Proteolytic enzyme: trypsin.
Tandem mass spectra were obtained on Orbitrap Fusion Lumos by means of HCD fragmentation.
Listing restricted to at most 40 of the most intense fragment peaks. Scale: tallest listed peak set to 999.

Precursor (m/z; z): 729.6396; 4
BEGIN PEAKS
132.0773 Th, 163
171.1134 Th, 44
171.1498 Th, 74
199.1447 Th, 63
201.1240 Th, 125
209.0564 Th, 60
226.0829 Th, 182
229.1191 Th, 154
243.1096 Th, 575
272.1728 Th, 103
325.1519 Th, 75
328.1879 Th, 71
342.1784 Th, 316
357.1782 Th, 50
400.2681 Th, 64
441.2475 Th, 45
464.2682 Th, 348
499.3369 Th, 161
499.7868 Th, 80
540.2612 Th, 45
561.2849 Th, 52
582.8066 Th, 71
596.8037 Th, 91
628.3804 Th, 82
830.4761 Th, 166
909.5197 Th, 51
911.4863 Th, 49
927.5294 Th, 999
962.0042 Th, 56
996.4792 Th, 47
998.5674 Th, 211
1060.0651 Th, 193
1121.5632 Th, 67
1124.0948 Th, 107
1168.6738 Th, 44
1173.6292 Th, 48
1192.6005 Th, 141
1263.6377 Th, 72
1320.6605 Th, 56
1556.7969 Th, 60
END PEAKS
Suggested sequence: NQVVEVGAPVTHKGDESGLAPTTEVKPR
Confidence in the match: 0.99
Modified residues: none | Formula: C125H207N37O43 | Precursor error: +4.9 ppm | Intensity explained: 84% | Cleavages seen: 17 of 27 | Observed mass: 2914.529 Da | Peptide ends: one end was not made by the enzyme
Fragment assignments:
y2 272.1728
y3 400.2681
y4 499.3369
y5 628.3804
y7 830.4761
y8 927.5294
y8²⁺ 464.2682
y9 998.5674
y9²⁺ 499.7868
y11 1168.6738
y15 1556.7969
y17²⁺ 911.4863
y18²⁺ 962.0042
y20²⁺ 1060.0651
y22²⁺ 1124.0948
y23²⁺ 1173.6292
b2 243.1096
b3 342.1784
b4 441.2475
y8-H2O 909.5197
b2-NH3 226.0829
b3-NH3 325.1519
int(GL) 171.1134
int(VV-CO) 171.1498
int(VV) 199.1447
int(VT) 201.1240
int(VE) 229.1191
int(VVE) 328.1879
int(EVGA) 357.1782